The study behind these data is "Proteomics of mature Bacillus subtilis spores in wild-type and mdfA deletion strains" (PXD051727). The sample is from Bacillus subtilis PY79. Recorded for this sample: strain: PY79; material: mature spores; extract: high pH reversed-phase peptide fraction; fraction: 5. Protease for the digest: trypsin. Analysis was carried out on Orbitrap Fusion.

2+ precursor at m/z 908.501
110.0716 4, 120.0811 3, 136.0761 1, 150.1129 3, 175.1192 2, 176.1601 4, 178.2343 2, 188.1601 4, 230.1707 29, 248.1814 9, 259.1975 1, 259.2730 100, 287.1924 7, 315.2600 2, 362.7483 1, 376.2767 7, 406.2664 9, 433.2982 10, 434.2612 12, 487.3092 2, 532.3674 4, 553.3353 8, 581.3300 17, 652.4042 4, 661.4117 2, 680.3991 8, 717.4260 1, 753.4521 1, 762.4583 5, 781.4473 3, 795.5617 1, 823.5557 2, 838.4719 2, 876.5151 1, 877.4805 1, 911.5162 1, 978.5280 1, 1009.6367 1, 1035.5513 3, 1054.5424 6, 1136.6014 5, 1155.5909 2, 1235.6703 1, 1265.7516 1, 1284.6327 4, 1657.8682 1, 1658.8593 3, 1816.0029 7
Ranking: {"[+229.1629]-GFFVTGTDTEVGK[+229.1629]": "99%"}
PTMs: a TMT 6/10/11-plex tag on the N-terminus and a TMT 6/10/11-plex tag on K13; Elemental formula: C77[13C]8H132N16[15N]2O25; Theoretical neutral mass: 1814.9820 Da; Intensity explained: 52%; Backbone bonds with an ion: 12 of 12; Source protein: ATP-dependent dethiobiotin synthetase BioD (bioD, P53558); Measured neutral mass: 1814.987 Da; Residues whose order the peaks leave open: none
Ion assignments: imm. F (120.08), whole tag (230.17), a1 (259.20), b1 (287.19), y1 (376.28), a2 (406.27), y2 (433.30), b2 (434.26), y3 (532.37), a3 (553.34), b3 (581.33), a4 (652.40), y4 (661.41), b4 (680.40), a5 (753.45), y5 (762.46), b5 (781.45), b6 (838.47), y6 (877.48), y7 (978.53), y8 (1035.55), b8 (1054.54), y9 (1136.60), b9 (1155.59), y10 (1235.67), b10 (1284.63), precursor (1816.00)